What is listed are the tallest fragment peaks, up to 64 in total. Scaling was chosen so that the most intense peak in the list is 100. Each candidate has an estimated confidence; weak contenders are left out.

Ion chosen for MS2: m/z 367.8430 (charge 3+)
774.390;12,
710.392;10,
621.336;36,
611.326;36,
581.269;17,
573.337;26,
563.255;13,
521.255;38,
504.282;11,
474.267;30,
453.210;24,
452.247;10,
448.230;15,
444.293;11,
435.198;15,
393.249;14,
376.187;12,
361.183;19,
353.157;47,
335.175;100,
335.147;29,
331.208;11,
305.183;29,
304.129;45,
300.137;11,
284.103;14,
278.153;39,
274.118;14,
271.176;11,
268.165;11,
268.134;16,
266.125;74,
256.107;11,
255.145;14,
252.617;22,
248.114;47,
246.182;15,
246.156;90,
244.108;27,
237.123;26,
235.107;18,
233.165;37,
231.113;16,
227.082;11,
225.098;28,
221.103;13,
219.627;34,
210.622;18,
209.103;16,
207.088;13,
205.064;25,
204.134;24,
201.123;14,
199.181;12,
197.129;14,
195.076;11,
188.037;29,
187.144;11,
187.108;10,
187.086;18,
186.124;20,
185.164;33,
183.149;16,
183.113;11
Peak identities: 278.153 y2, 335.175 y3, 521.255 y4, 266.125 b3, 353.157 b4, 581.269 b6, 252.617 y4-NH3++, 248.114 b3-H2O, 335.147 b4-H2O, 448.230 b5-H2O, 563.255 b6-H2O, 453.210 HSLD internal
Possible sequences:
1. GAHSLDWGMK (99%)
Mods: none
Theoretical neutral mass: 1100.5073 Da
Matched intensity: 31%
Backbone bonds with an ion: 5 of 9
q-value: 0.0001
Protein match: Uncharacterized protein (CT1773, Q8KBL3)
Location: 28-37
Taxon: Chlorobaculum tepidum
Order not fixed by the main ion series: G1-H3, L5-D6, M9-K10

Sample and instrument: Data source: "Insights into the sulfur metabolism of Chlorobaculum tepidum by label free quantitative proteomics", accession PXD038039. The analysed material came from Chlorobaculum tepidum TLS. Proteolysis: trypsin. Fragmentation method: HCD.